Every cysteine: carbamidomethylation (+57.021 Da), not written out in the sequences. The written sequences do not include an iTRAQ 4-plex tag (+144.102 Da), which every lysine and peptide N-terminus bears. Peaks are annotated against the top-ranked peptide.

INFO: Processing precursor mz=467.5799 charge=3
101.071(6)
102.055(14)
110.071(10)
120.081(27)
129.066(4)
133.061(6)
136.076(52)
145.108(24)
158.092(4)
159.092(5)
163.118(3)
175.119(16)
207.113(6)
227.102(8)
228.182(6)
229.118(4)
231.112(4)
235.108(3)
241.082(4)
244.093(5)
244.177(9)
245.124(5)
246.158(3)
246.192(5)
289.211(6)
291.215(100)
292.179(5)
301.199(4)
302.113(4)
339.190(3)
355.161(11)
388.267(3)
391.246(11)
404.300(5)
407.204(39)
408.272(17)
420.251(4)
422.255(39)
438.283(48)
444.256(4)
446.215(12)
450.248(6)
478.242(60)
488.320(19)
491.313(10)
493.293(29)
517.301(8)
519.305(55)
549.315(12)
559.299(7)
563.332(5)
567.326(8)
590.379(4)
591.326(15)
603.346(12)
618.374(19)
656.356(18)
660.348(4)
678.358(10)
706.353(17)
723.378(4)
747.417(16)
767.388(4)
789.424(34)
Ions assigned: y1 at 291.215, b3 at 478.242, y2 at 438.283, b2 at 407.204, immonium F at 120.081, tag ion at 145.108, b5 at 706.353, b4 at 591.326, immonium E at 102.055, y3-H2O at 549.315, y4-NH3 at 678.358, y3 at 567.326, a3 at 450.248, immonium Q at 101.071, a4 at 563.332, b1 at 292.179, y4-H2O²⁺ at 339.190
Leading candidate: FDAIDQEFK
Match probability: 0.99
Competing matches: none close
Modifications: only the fixed ones
Share of listed intensity explained: 43%
Protein: Dynein axonemal heavy chain 17 (Dnah17, Q69Z23)
Location: 1513-1521
Organism: Mus musculus
Residues whose order the peaks leave open: none

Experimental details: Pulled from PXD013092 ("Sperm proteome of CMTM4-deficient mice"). This one is from Mus musculus. Recorded for this sample: material: sperm; itraq mix: Cmtm4 knockout and wild type. Digestion: trypsin. Instrument of acquisition: Q Exactive.